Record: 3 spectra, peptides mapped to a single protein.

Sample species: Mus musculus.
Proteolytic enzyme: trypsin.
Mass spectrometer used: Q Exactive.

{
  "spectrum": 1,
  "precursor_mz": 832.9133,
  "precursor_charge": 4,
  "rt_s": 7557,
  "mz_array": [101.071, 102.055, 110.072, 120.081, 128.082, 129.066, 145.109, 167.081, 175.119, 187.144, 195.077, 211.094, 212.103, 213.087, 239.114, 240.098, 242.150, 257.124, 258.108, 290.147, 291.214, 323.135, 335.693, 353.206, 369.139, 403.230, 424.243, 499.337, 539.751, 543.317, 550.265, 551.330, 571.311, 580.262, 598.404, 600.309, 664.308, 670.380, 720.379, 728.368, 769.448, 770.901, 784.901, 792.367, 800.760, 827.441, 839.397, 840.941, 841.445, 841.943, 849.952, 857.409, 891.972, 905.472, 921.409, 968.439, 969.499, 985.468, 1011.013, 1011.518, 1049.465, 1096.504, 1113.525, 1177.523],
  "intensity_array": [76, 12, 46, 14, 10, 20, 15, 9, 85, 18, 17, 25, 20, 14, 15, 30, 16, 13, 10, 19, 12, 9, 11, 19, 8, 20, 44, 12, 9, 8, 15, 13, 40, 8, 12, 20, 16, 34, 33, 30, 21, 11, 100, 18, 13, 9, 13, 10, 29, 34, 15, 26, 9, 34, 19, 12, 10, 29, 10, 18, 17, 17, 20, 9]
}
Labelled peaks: y(1) +R 175.119 | y(2) +D 290.147 | y(3) +L 403.230 | y(4) +M(ox) 550.265 | y(5) +N 664.308 | y(6) +Q 792.367 | y(7) +E 921.409 | y(8) +Q 1049.465 | y(9) +Q 1177.523 | b(2) +(itraq4)-AH 353.206 | b(3) +A 424.243 | b(4) +F 571.311 | b(5) +V 670.380 | b(5)++ 335.693 | b(6) +V 769.448 | b(11)++ 720.379 | b(12)++ +E 784.901 | b(13)++ +L 841.445 | b(14)++ +Q 905.472 | b(15)++ +Q 969.499 | y(5)-CH4SO 600.309 | y(6)-CH4SO 728.368 | y(7)-CH4SO 857.409 | y(8)-CH4SO 985.468 | y(9)-CH4SO 1113.525 | y(9)-H2O++ 580.262 | b(16)-H2O++ 1011.013 | b(16)-NH3++ 1011.518 | a(4) 543.317 | internal QE-H2O 240.098 | internal LQ 242.150 | internal QQ 257.124 | internal QE 258.108 | Imm-Q 101.071 | Imm-E 102.055 | Imm-H 110.072 | Imm-F 120.081 | tag ion 145.109 | b(13)++ isotope 841.943
Likeliest peptide: (itraq4)-AHAFVVQQREEELQQTLQQEQNM(ox)LDR
P(correct): 0.99
Other contenders: none

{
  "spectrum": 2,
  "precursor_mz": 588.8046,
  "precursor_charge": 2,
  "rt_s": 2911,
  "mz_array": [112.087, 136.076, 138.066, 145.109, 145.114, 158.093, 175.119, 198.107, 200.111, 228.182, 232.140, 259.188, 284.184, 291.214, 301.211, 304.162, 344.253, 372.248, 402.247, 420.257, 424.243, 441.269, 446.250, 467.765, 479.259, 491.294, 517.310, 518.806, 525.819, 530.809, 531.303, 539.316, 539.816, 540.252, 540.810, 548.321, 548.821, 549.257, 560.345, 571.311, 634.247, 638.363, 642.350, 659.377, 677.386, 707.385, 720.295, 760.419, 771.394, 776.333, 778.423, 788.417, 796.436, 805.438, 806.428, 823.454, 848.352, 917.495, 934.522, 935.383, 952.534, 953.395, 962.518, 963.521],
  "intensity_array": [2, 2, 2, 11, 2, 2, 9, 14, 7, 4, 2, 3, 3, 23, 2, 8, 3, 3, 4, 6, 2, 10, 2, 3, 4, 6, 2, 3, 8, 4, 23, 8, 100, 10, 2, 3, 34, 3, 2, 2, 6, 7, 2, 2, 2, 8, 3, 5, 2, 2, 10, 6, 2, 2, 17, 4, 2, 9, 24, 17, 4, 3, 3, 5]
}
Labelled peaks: y(1) +K(itraq4) 291.214 | y(2) +E 420.257 | y(3) +A 491.294 | y(4) +F 638.363 | b(1) +(itraq4)-R 301.211 | b(2) +A 372.248 | y(2)-H2O 402.247 | y(5)-H3PO4 707.385 | y(6)-H3PO4 778.423 | b(3)-H3PO4 441.269 | b(5)-H3PO4 659.377 | b(6)-H3PO4 788.417 | a(2) 344.253 | precursor-H3PO4++ 539.816 | Imm-R-NH3 112.087 | tag ion 145.109
Likeliest peptide: (itraq4)-RAS(ph)FAEK(itraq4)
P(correct): 0.99
Other contenders: none

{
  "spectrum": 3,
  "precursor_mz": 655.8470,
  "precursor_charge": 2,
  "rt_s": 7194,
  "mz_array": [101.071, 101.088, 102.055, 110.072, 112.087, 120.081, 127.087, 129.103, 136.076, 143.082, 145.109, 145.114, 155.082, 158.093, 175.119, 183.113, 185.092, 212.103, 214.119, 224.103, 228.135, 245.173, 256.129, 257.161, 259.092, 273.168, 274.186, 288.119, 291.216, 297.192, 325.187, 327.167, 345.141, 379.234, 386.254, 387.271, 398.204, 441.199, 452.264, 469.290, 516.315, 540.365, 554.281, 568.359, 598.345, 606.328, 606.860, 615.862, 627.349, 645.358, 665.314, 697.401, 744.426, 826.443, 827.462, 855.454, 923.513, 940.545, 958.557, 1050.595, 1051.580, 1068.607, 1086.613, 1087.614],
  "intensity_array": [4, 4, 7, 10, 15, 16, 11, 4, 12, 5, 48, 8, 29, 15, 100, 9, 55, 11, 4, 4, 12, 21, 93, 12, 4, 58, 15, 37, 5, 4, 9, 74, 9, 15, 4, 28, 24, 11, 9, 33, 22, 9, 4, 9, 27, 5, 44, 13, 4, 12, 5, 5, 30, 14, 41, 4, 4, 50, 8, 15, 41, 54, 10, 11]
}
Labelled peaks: y(1) +R 175.119 | y(2) +V 274.186 | y(3) +L 387.271 | y(4) +E 516.315 | y(5) +E 645.358 | y(6) +V 744.426 | b(1) +(itraq4)-Q 273.168 | b(2) +I 386.254 | y(1)-NH3 158.093 | y(2)-NH3 257.161 | y(5)-H2O 627.349 | y(7)-H3PO4 827.462 | y(8)-H3PO4 940.545 | b(3)-H3PO4 469.290 | b(4)-H3PO4 568.359 | b(5)-H3PO4 697.401 | b(6)-H3PO4 826.443 | a(1) 245.173 | precursor-H3PO4++ 606.860 | internal EE 259.092 | Imm-Q 101.071 | Imm-E 102.055 | Imm-R-NH3 112.087 | tag ion 145.109
Likeliest peptide: (itraq4)-QIT(ph)VEELVR
P(correct): 0.99
Other contenders: none

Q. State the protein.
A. Plectin (Plec, Q9QXS1).